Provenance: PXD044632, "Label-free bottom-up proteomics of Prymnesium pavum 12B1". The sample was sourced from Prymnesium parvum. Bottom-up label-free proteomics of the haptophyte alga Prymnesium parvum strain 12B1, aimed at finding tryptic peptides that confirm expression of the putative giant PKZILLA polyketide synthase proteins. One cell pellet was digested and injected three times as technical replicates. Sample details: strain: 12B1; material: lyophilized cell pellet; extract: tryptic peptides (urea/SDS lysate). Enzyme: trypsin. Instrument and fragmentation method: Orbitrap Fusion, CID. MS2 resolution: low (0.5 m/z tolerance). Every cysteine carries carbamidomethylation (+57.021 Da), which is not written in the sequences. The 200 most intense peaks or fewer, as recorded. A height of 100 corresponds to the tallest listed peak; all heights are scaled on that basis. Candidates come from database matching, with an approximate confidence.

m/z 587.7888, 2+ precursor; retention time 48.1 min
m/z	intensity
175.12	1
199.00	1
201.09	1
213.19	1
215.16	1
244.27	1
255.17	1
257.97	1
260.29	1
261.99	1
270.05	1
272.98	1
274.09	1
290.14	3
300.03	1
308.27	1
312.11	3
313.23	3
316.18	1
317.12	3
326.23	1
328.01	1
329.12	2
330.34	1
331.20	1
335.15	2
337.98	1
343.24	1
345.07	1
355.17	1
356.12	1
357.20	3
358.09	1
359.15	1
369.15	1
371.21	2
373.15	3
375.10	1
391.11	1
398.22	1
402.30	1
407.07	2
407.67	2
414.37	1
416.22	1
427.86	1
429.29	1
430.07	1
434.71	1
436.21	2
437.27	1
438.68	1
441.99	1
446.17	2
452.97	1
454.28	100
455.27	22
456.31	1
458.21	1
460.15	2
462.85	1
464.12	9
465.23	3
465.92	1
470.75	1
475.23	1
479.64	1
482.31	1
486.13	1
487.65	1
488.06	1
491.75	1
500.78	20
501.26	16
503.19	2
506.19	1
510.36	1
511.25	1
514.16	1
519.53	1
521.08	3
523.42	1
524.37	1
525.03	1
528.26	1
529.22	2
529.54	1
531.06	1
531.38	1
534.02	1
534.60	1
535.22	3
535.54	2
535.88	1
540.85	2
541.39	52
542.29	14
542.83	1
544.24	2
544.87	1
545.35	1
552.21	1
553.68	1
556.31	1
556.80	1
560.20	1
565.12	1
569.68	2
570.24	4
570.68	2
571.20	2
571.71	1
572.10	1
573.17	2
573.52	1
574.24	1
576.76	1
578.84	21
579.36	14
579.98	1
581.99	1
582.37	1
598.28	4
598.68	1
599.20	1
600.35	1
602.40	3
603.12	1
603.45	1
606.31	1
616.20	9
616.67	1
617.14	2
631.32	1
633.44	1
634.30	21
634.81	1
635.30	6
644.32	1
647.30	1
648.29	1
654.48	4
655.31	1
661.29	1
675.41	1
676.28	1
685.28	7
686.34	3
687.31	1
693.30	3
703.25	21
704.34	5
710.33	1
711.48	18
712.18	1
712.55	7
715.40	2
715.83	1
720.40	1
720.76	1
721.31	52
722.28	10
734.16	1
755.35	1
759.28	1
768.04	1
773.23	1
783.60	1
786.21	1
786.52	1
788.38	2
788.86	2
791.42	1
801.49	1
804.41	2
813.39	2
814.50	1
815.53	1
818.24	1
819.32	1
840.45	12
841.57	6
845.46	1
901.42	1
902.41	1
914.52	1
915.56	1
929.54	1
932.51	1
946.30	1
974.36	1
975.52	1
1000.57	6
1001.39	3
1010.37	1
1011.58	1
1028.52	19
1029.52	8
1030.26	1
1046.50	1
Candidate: SSCEGLSPPIK - 99%
Modified residues: only the fixed ones
Chemical formula: C49H83N13O18S
Calculated mass: 1173.5700 Da
Protein match: Uncharacterized protein (AB1Y20_015623, A0AB34K125)
Position in protein: 106-116
Organism: Prymnesium parvum
Observed mass: 1173.563 Da
Residues the ladder does not order: P9-I10
What each peak is: b3-18 317.12 | y3 357.20 | y3 M+1 358.09 | a4 436.21 | b4-18 446.17 | y4 454.28 | y4 M+1 455.27 | b4 464.12 | b4 M+1 465.23 | y9^2+ 500.78 | b5-18 503.19 | b5 521.08 | y5 541.39 | y5 M+1 542.29 | prec-18^2+ 578.84 | b6-18 616.20 | b6 634.30 | y6 654.48 | y6 M+1 655.31 | a7 693.30 | b7-18 703.25 | b7-18 M+1 704.34 | y7 711.48 | b7 721.31 | b7 M+1 722.28 | y8 840.45 | y8 M+1 841.57 | y9 1000.57 | y9 M+1 1001.39 | b10 1028.52 | b10 M+1 1029.52